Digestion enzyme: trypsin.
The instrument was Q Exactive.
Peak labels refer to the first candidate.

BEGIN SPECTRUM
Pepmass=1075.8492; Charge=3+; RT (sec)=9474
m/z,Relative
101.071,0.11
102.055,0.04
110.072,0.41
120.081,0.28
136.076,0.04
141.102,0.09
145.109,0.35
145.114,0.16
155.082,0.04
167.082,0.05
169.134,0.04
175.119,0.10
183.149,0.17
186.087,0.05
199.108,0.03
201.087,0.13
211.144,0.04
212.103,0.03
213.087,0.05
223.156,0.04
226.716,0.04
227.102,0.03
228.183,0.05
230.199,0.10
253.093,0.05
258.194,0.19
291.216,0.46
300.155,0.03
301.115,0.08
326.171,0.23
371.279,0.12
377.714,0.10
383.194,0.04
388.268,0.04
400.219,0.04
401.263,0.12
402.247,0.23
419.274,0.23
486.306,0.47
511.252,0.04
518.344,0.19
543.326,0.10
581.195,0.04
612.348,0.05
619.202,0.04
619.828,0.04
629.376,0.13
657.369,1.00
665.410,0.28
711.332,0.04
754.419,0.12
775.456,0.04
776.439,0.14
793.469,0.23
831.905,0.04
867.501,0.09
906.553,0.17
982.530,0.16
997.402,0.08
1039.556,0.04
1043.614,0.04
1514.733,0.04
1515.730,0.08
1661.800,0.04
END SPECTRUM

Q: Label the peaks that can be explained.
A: 291.216 y1 +K[+144.1021]; 419.274 y2 +Q; 518.344 y3 +V; 665.410 y4 +F; 793.469 y5 +Q; 906.553 y6 +I; 1043.614 y7 +H; 258.194 b1 +[+144.1021]-L; 371.279 b2 +L; 486.306 b3 +D; 543.326 b4 +G; 657.369 b5 +N; 754.419 b6 +P; 867.501 b7 +L; 982.530 b8 +D; 1039.556 b9 +G; 401.263 y2-H2O; 402.247 y2-NH3; 776.439 y5-NH3; 1514.733 y12-H3PO4; 1661.800 y13-H3PO4; 230.199 a1; 629.376 a5; 183.149 int. PL-CO; 186.087 int. GQ; 201.087 int. AE; 211.144 int. PL; 212.103 int. NP; 253.093 int. DH; 300.155 int. AEV; 301.115 int. DGQ; 326.171 int. PLD; 383.194 int. PLDG; 511.252 int. PLDGQ; 101.071 imm. Q; 102.055 imm. E; 110.072 imm. H; 120.081 imm. F; 145.109 whole tag

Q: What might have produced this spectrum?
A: [+144.1021]-LLDGNPLDGQAEVFGS[+79.9663]DDDHIQFVQK[+144.1021], secure

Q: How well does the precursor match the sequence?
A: The error is -0.4 ppm relative to the theoretical m/z of 1075.8496.

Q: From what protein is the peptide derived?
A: Influenza virus NS1A-binding protein homolog (Ivns1abp, Q920Q8), residues 231 to 256.

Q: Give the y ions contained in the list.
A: y1, y2, y3, y4, y5, y6 and y7.

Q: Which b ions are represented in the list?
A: b1, b2, b3, b4, b5, b6, b7, b8 and b9.